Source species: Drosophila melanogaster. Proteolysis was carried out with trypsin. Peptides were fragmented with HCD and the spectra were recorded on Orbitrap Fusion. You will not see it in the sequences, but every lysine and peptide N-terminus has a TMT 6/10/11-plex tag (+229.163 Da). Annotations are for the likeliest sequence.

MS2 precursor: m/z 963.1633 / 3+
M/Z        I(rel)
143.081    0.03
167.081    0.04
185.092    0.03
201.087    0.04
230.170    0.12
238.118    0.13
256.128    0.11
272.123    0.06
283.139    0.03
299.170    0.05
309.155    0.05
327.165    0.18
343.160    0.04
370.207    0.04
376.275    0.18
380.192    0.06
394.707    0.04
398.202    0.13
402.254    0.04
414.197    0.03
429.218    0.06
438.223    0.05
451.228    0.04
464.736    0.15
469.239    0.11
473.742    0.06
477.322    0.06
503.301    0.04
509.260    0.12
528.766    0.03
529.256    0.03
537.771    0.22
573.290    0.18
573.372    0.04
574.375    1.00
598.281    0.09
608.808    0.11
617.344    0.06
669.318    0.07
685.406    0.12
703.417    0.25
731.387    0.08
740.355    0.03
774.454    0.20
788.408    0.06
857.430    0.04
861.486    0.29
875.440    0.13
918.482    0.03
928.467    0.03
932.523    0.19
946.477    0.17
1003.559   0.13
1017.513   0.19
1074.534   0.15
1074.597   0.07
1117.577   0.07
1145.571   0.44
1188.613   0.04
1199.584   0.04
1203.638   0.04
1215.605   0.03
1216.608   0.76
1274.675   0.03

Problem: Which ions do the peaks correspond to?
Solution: y1 +K 376.275; y2 +T 477.322; y3 +P 574.375; y4 +E 703.417; y5 +A 774.454; y6 +S 861.486; y7 +A 932.523; y8 +A 1003.559; y9 +A 1074.597; y10 +E 1203.638; y11 +A 1274.675; b2 +TA 402.254; b3 +T 503.301; b4 +N 617.344; b5 +N 731.387; b6 +G 788.408; b7 +S 875.440; b8 +A 946.477; b9 +A 1017.513; b10 +G 1074.534; b11 +A 1145.571; b12 +A 1216.608; y4-18 685.406; b7-18 857.430; b8-18 928.467; b12-17 1199.584; a8 918.482; a11 1117.577; a12 1188.613; internal-AA 143.081; internal-PS-18 167.081; internal-PS 185.092; internal-AE 201.087; internal-APS-18 238.118; internal-APS 256.128; internal-AAE 272.123; internal-AAPS 327.165; internal-AAAE 343.160; internal-PSAAA 398.202; internal-PSAAAA 469.239; tag ion 230.170

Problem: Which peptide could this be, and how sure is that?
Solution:
* TATNNGSAAGAAPSAAAAEAAASAEPTK (prob. 0.99)

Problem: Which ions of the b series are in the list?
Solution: b2, b3, b4, b5, b6, b7, b8, b9, b10, b11 and b12.

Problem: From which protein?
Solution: Igloo, isoform A (igl, Q7JPS2), residues 126 to 153.

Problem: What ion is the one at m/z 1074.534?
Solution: Ion: b10. m/z: 1074.534. Corresponds to the first 10 residues (TATNNGSAAG), charge 1+.